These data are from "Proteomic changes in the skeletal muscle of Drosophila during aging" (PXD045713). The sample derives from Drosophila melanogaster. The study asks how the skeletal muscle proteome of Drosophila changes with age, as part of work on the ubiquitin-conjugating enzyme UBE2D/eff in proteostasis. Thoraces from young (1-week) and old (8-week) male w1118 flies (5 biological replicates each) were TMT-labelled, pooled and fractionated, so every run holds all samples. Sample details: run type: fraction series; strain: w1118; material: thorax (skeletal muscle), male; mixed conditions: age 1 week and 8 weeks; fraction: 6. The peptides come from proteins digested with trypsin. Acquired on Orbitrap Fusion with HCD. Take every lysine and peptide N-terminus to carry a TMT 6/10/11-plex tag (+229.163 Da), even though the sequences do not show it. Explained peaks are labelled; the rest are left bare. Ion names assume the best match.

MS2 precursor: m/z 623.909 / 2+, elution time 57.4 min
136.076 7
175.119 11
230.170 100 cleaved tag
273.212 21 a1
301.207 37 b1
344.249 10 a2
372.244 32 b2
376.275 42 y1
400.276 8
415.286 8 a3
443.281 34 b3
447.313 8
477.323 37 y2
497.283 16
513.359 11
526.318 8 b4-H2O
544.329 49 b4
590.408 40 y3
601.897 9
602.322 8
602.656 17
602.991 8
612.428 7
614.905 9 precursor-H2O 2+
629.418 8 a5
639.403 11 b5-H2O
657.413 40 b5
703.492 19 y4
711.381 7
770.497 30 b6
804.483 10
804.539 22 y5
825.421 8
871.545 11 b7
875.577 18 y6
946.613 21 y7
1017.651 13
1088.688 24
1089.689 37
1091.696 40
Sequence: AAATILTK
Confidence in the match: confident
Elemental formula: C51[13C]8H105N11[15N]2O15; Bonds covered: 7 of 7; Taxon: Drosophila melanogaster; Residues whose order the peaks leave open: none